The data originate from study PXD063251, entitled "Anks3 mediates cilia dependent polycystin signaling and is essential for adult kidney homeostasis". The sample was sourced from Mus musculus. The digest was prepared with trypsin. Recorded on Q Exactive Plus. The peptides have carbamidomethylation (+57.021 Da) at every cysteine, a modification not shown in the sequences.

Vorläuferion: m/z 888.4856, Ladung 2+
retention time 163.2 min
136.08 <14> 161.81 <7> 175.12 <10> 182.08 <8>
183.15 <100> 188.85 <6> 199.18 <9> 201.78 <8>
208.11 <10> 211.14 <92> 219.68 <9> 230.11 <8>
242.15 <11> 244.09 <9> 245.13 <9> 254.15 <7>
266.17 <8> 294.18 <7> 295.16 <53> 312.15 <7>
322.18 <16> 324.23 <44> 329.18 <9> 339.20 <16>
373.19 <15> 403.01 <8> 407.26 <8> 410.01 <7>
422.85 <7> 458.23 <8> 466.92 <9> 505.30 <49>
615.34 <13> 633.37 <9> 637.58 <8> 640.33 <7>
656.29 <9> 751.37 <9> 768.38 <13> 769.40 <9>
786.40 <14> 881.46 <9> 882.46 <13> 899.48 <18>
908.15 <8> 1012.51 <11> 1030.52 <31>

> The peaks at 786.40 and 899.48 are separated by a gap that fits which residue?
The spacing of 113.08 matches leucine or isoleucine (L/I), whose residue mass is 113.08.

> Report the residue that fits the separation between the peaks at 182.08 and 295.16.
The interval measures 113.08 and matches leucine or isoleucine (L/I), residue mass 113.08.

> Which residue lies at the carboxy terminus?
The residue is tyrosine (Y).

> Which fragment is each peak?
- y1, 182.08
- y2, 295.16
- y4, 505.30
- b2, 244.09
- b4, 458.23
- b7, 786.40
- b8, 899.48
- b9, 1030.52
- b6-NH3, 656.29
- b7-H2O, 768.38
- b8-H2O, 881.46
- b8-NH3, 882.46
- b9-H2O, 1012.51
- a3, 329.18
- internal PIL, 324.23
- internal IQP, 339.20
- internal MIQ, 373.19
- imm. Y, 136.08

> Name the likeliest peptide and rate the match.
QDLTQSLIMIQPILY
Conf.: almost certain, 99%

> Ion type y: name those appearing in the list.
y1, y2 and y4.

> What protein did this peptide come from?
Protein transport protein Sec23A (Sec23a, Q01405), residues 610 to 624; the same sequence is also encoded elsewhere (other genes: 1).

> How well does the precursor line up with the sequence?
Referenced to the computed m/z of 888.4842, the error is +1.5 ppm.